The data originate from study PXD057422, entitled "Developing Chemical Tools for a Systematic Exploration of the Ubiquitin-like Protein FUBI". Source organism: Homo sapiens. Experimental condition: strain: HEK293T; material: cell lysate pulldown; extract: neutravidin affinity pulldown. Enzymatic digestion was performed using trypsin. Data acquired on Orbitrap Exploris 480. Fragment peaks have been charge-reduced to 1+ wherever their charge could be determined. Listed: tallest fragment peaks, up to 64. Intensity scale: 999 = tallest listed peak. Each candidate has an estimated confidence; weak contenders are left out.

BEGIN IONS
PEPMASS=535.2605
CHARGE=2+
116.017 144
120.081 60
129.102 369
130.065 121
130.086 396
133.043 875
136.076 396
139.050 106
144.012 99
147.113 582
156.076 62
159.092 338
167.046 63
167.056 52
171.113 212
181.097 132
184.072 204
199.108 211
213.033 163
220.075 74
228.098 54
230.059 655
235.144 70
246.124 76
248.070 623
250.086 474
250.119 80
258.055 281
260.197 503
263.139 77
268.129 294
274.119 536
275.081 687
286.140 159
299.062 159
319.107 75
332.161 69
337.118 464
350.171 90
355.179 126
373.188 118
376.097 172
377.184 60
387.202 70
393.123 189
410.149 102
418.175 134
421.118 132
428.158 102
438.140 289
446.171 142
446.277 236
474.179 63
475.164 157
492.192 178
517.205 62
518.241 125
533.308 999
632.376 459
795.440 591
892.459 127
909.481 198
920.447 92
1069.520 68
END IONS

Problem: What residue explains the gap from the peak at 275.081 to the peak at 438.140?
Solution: It works out to 163.059, which fits tyrosine (Y) (residue mass 163.063).

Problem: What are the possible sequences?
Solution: C[Carbamidomethyl]NYVSWIK
Probability correct: 99%

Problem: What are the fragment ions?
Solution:
533.308 → y4
133.043 → a1
275.081 → b2
795.440 → y6
147.113 → y1
274.119 → int(SW)
260.197 → y2
632.376 → y5
136.076 → Y immonium
130.086 → y1-17
129.102 → y1-18
159.092 → W immonium
438.140 → b3
258.055 → b2-17
446.277 → y3
909.481 → y7
421.118 → b3-17
892.459 → y7-17
355.179 → int(VSW-18)
373.188 → int(VSW)
410.149 → a3
350.171 → int(YVS)
263.139 → int(YV)
246.124 → int(SW-28)
387.202 → int(SWI)
235.144 → int(YV-28)
332.161 → int(YVS-18)
1069.520 → parent
377.184 → int(NYV)

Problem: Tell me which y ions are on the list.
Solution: y1, y2, y3, y4, y5, y6 and y7.